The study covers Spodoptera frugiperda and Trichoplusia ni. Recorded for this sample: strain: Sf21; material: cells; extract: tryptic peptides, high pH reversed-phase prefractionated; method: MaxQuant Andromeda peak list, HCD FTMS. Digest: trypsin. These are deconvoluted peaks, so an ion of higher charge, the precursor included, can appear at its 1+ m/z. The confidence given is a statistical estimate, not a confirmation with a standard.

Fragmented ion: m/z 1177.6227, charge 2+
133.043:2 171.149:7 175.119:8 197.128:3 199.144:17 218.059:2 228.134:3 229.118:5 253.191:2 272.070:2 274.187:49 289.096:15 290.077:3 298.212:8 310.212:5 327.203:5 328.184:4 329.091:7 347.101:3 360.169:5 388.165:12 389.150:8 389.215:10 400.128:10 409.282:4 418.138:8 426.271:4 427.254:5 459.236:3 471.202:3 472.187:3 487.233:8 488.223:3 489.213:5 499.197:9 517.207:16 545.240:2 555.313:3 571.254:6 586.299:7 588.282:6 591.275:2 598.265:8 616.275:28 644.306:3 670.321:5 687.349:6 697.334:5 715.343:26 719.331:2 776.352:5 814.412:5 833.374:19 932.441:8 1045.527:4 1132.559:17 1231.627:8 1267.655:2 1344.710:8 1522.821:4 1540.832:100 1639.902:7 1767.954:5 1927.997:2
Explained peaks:
y1 175.12
y2 274.19
y3 389.22
y5 591.28
y7 719.33
y8 776.35
y9 833.37
y10 932.44
y11 1045.53
y12 1132.56
y13 1231.63
y14 1344.71
y16 1540.83
y17 1639.90
y19 1767.95
y20 1928.00
b2 199.14
b3 298.21
b4 427.25
b6 644.31
b7 715.34
b8 814.41
y16-H2O 1522.82
b7-H2O 697.33
a2 171.15
a7 687.35
VP internal 197.13
C[Carbamidomethyl]G internal 218.06
GAV internal 228.13
VE internal 229.12
C[Carbamidomethyl]GA internal 289.10
PVL internal 310.21
LVGG internal 327.20
VVE internal 328.18
EC[Carbamidomethyl]G-H2O internal 329.09
EC[Carbamidomethyl]G internal 347.10
C[Carbamidomethyl]GAV internal 388.17
VEC[Carbamidomethyl] internal 389.15
VPVL internal 409.28
EC[Carbamidomethyl]GA internal 418.14
immonium C(cam) 133.04
Putative peptide: VVVEC[Carbamidomethyl]GAVPVLVSLVGGGASDDVR (firm)
Precursor error: -0.1 ppm; Share of listed intensity explained: 75%; Cleavages seen: 19 of 23; Taxon: Spodoptera frugiperda; Neutral mass: 2353.231 Da; Residues whose order the peaks leave open: P9-V10, G18-A19, S20-D21